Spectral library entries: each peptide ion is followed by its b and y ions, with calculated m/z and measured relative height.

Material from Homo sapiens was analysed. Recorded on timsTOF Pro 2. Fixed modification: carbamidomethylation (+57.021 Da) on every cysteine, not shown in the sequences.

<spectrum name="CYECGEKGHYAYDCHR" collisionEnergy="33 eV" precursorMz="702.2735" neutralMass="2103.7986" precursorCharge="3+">
<peak_mz>312.178 324.101 453.144 472.209 561.233 587.235 642.742 750.299 821.336 826.838 891.360 897.321 984.355 984.399 1178.480</peak_mz>
<i>236 200 763 781 999 581 581 418 672 799 436 599 490 182 745</i>
<assignment>"y2" "b2" "b3" "y3" "y8^2" "y4" "b10^2" "y5" "y6" "y13^2" "y14^2" "b14^2" "b8" "y7" "y9"</assignment>
</spectrum>

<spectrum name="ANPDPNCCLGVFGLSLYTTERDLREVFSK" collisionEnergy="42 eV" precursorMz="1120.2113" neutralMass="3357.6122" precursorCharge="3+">
<peak_mz>383.216 398.167 740.891 1042.408 1081.068 1130.602 1159.113 1241.062 1375.686 1432.707 1481.234 1587.273</peak_mz>
<i>422 830 943 520 985 211 450 352 957 999 563 141</i>
<assignment>"y6^2" "b4" "y12^2" "b9" "y18^2" "y19^2" "y20^2" "b22^2" "y23^2" "y24^2" "y25^2" "y27^2"</assignment>
</spectrum>

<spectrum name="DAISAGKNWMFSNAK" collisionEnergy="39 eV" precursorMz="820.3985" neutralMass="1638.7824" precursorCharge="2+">
<peak_mz>387.187 419.225 458.225 515.246 566.293 697.334 883.413 943.463 997.456 1125.551 1182.572 1221.572 1253.609 1308.604 1340.642 1493.684</peak_mz>
<i>824 894 350 403 736 561 911 456 999 193 473 228 508 456 175 368</i>
<assignment>"b4" "y4" "b5" "b6" "y5" "y6" "y7" "b9" "y8" "y9" "y10" "b11" "y11" "b12" "y12" "b14"</assignment>
</spectrum>

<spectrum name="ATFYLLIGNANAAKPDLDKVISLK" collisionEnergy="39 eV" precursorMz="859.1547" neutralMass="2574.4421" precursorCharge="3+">
<peak_mz>320.160 347.229 460.313 483.224 559.381 564.337 596.308 628.385 663.903 687.476 709.392 756.443 822.476 848.983 877.494 915.587 934.036 990.578 1030.614 1047.120 1127.667 1128.652 1249.658 1255.762 1320.695 1326.799 1511.879 1696.959</peak_mz>
<i>488 604 511 596 302 170 511 318 395 77 418 380 364 465 999 170 635 542 441 318 395 263 194 349 93 217 318 372</i>
<assignment>"b3" "y3" "y4" "b4" "y5" "y10^2" "b5" "y11^2" "y12^2" "y6" "b6" "y14^2" "b7" "y16^2" "y17^2" "y8" "y18^2" "y19^2" "y9" "y20^2" "y10" "y21^2" "b12" "y11" "b13" "y12" "y14" "y16"</assignment>
</spectrum>

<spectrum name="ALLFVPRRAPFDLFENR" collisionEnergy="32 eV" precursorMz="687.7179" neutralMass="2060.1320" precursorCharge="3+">
<peak_mz>289.162 445.281 678.357 692.398 759.402 793.384 886.996 940.452</peak_mz>
<i>767 999 534 813 256 651 581 837</i>
<assignment>"y2" "b4" "y5" "b12^2" "y12^2" "y6" "b15^2" "y7"</assignment>
</spectrum>

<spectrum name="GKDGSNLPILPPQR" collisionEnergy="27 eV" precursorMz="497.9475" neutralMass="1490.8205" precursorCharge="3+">
<peak_mz>303.178 385.196 400.230 410.756 441.738 445.204 497.283 498.280 595.332 610.367 672.331 723.451 769.384 820.504 882.468 995.552</peak_mz>
<i>656 343 245 548 715 568 999 284 206 529 715 421 431 98 392 108</i>
<assignment>"y2" "b8^2" "y3" "y7^2" "b9^2" "b5" "y4" "b10^2" "b12^2" "y5" "b7" "y6" "b8" "y7" "b9" "b10"</assignment>
</spectrum>

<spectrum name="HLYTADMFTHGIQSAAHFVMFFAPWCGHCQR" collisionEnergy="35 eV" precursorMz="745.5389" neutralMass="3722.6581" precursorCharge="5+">
<peak_mz>251.150 329.148 409.163 414.214 463.208 502.203 540.745 550.729 586.248 586.298 600.267 609.274 637.785 657.289 659.782 694.327 701.325 733.316 758.356 798.836 817.319 832.366 837.391 848.371 872.909 1003.398 1061.471 1064.507 1080.482 1100.451 1130.027 1171.488 1312.614</peak_mz>
<i>445 504 514 277 663 653 554 999 228 396 257 228 287 623 366 781 336 425 317 455 425 485 554 514 435 514 218 465 425 504 376 119 139</i>
<assignment>"b2" "y5^2" "y6^2" "b3" "y3" "y7^2" "b9^2" "y8^2" "y9^2" "b5" "y4" "b10^2" "b11^2" "y5" "y10^2" "b12^2" "b6" "y11^2" "b13^2" "y12^2" "y6" "b7" "b15^2" "y13^2" "b16^2" "y7" "y17^2" "b19^2" "b9" "y8" "b20^2" "y9" "b23^2"</assignment>
</spectrum>

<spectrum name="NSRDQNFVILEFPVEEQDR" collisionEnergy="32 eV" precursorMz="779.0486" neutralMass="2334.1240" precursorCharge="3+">
<peak_mz>418.204 431.694 436.709 473.210 481.228 510.243 537.770 547.247 594.312 601.269 631.307 658.833 676.290 687.849 715.312 732.367 775.358 862.380 872.411 961.449 1019.479 1074.533 1081.013 1148.522 1187.617 1261.606 1316.659 1374.690 1463.728 1473.758</peak_mz>
<i>226 793 786 271 567 896 754 425 599 322 387 664 193 290 168 490 71 361 999 322 232 535 129 271 142 71 64 284 142 322</i>
<assignment>"y3" "b7^2" "y7^2" "b4" "b8^2" "y8^2" "b9^2" "y4" "b10^2" "b5" "y10^2" "b11^2" "y5" "y11^2" "b6" "b12^2" "y6" "b7" "y7" "b8" "y8" "b9" "b18^2" "y9" "b10" "y10" "b11" "y11" "b12" "y12"</assignment>
</spectrum>

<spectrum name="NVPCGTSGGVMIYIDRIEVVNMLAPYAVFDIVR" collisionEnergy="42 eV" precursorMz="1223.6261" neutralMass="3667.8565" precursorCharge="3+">
<peak_mz>575.816 929.415 982.536 1031.508 1060.455 1079.588 1081.043 1138.064 1150.625 1203.584 1248.670 1263.710 1295.645</peak_mz>
<i>392 450 196 666 235 999 196 411 529 999 196 196 431</i>
<assignment>"y10^2" "b10" "y8" "b19^2" "b11" "y9" "b20^2" "b21^2" "y10" "b22^2" "y21^2" "y11" "b24^2"</assignment>
</spectrum>

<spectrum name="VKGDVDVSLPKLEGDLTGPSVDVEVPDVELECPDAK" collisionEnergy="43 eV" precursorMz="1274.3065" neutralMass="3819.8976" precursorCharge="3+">
<peak_mz>430.230 1111.581 1161.115 1272.578 1275.171 1380.773 1454.710 1552.822 1599.757</peak_mz>
<i>295 999 500 885 295 704 250 227 227</i>
<assignment>"y4" "b22^2" "b23^2" "y11" "b25^2" "b13" "y27^2" "b15" "y14"</assignment>
</spectrum>

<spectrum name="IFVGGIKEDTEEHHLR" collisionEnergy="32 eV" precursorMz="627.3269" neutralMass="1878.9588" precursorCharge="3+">
<peak_mz>261.160 288.203 425.262 461.230 518.744 562.321 583.265 647.313 691.363 703.855 760.876 810.410 883.945 921.454 959.520 1036.481 1165.523 1293.618</peak_mz>
<i>956 619 293 956 434 912 999 576 304 500 945 662 413 510 630 467 640 109</i>
<assignment>"b2" "y2" "y3" "y7^2" "y8^2" "y4" "y9^2" "y10^2" "y5" "y11^2" "y13^2" "y14^2" "y15^2" "y7" "b9" "y8" "y9" "y10"</assignment>
</spectrum>

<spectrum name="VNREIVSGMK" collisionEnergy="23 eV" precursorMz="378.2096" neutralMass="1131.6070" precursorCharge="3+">
<peak_mz>278.153 335.175 370.220 422.207 499.262 517.277 521.275 612.346</peak_mz>
<i>468 780 874 453 656 578 999 172</i>
<assignment>"y2" "y3" "b3" "y4" "b4" "y9^2" "y5" "b5"</assignment>
</spectrum>

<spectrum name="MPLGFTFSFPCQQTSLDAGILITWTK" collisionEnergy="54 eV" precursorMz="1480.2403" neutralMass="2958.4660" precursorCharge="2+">
<peak_mz>434.240 794.391 881.423 1002.598 1028.491 1317.741</peak_mz>
<i>469 204 510 999 775 510</i>
<assignment>"y3" "b7" "b8" "y9" "b9" "y12"</assignment>
</spectrum>